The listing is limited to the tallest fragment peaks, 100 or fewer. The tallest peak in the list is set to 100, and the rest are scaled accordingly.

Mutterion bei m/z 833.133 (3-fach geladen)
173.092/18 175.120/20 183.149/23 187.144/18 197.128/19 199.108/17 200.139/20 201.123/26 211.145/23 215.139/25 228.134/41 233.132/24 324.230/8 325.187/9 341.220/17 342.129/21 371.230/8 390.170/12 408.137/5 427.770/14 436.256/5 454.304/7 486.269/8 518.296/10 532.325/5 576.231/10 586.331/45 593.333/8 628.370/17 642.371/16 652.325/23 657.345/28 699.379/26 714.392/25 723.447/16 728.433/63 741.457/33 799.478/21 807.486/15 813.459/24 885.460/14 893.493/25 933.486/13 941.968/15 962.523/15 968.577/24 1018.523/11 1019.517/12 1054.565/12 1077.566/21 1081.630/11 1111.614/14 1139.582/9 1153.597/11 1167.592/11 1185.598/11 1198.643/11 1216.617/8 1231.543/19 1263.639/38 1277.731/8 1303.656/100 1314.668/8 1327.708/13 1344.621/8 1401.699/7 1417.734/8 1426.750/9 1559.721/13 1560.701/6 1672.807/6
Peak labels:
mz,ion
518.296,y5+
728.433,y7+
799.478,y8+
962.523,y9+
1077.566,y10+
1303.656,y12+
652.325,y12++
228.134,b2+
628.370,b6+
741.457,b7+
968.577,b9+
723.447,b7-H2O+
200.139,a2+
324.230,internal-IIP
325.187,internal-PLN
341.220,internal-LIN
342.129,internal-PED
454.304,internal-LLIN
576.231,internal-PEDYA
Candidate peptides:
1. QVVSTLLINIIPEDYAPLNLSGK (90%)
PTMs: none; Elemental formula: C114H189N27O35; Theoretical neutral mass: 2496.3839 Da; Explained intensity: 38%; Bonds covered: 10 of 22; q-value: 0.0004; Species: Mus musculus; Observed mass: 2496.377 Da

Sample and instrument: Sample origin: Mus musculus. Recorded for this sample: material: nuclear extract; extract: GFP-trap immunoprecipitate. Proteolytic enzyme: trypsin. Precursors were fragmented using HCD; instrument: Q Exactive HF-X.